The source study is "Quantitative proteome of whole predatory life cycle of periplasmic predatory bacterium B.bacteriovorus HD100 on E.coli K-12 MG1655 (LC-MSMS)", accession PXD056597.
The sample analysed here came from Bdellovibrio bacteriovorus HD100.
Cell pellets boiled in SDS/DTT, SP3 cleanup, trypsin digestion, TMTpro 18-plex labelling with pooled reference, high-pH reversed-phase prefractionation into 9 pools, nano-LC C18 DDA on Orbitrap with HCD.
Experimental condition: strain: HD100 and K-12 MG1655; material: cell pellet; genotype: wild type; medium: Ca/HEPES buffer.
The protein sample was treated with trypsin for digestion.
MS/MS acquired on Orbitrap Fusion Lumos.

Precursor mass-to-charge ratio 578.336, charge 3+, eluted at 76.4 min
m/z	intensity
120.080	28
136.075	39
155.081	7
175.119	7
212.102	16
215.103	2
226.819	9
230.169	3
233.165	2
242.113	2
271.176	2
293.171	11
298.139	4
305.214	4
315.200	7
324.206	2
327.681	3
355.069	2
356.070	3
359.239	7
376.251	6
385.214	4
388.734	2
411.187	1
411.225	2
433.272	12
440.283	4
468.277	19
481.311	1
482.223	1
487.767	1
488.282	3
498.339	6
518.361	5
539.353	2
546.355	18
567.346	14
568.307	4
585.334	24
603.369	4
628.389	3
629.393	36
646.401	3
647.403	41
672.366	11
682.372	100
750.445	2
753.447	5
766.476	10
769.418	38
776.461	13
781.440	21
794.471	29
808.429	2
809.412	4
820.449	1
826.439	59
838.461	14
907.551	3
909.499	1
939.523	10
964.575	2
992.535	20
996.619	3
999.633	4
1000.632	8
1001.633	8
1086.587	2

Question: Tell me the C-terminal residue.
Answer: The residue is arginine (R).

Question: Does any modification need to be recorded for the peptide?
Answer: Yes. Mods: a TMTpro tag on the N-terminus.

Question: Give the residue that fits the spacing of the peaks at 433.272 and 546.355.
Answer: The gap equals 113.083 and corresponds to leucine or isoleucine (L/I), which has a residue mass of 113.084.

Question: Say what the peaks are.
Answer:
175.119,y1 +R
359.239,y3 +AI
488.282,y4 +E
585.334,y5 +P
293.171,y5^2+
672.366,y6 +S
769.418,y7 +P
385.214,y7^2+
826.439,y8 +G
939.523,y9 +I
1086.587,y10 +F
376.251,b1 +(tmtpro)-A
433.272,b2 +G
546.355,b3 +L
647.403,b4 +T
794.471,b5 +F
907.551,b6 +I
964.575,b7 +G
271.176,y2-17
568.307,y5-17
327.681,y6-18^2+
808.429,y8-18
809.412,y8-17
629.393,b4-18
776.461,b5-18
518.361,a3
766.476,a5
155.081,internal-GP
242.113,internal-GPS
298.139,internal-PEA
411.187,internal-PSPE
411.225,internal-PEAI
482.223,internal-PSPEA
120.080,imm(F)
305.214,whole tag

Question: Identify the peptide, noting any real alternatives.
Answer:
1. (tmtpro)-AGLTFIGPSPEAIR, probability 99%